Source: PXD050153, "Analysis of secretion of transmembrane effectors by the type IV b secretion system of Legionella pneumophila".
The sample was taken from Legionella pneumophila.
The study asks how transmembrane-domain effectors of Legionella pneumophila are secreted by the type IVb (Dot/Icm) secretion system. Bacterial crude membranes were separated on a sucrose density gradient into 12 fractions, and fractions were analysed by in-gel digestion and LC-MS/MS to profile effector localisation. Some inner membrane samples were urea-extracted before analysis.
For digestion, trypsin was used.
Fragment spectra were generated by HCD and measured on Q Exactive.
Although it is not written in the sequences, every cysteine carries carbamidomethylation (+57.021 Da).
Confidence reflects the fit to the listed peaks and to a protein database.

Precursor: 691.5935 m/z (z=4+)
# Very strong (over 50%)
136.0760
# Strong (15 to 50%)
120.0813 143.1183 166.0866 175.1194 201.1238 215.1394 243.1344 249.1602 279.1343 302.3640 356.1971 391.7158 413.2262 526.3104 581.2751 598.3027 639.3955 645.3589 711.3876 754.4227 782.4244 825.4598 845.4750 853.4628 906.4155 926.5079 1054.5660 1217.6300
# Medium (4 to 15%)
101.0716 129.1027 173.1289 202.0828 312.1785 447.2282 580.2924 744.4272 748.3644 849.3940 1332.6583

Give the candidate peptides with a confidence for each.
QMIGPALAAVNSDYDYQTADLITHR (0.99)

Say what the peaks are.
175.1194 [y1], 312.1785 [y2], 413.2262 [y3], 526.3104 [y4], 639.3955 [y5], 754.4227 [y6], 825.4598 [y7], 926.5079 [y8], 1054.5660 [y9], 1217.6300 [y10], 1332.6583 [y11], 748.3644 [y12^2], 849.3940 [y14^2], 906.4155 [y15^2], 598.3027 [b6], 711.3876 [b7], 782.4244 [b8], 853.4628 [b9], 580.2924 [b6-H2O], 581.2751 [b6-NH3], 101.0716 [a1], 202.0828 [int. NS], 215.1394 [int. IT], 136.0760 [immonium Y]

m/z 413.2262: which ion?
m/z 413.2262 = y3; the last 3 residues (THR), charge 1+.

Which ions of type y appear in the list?
y1, y2, y3, y4, y5, y6, y7, y8, y9, y10, y11, y12, y14 and y15.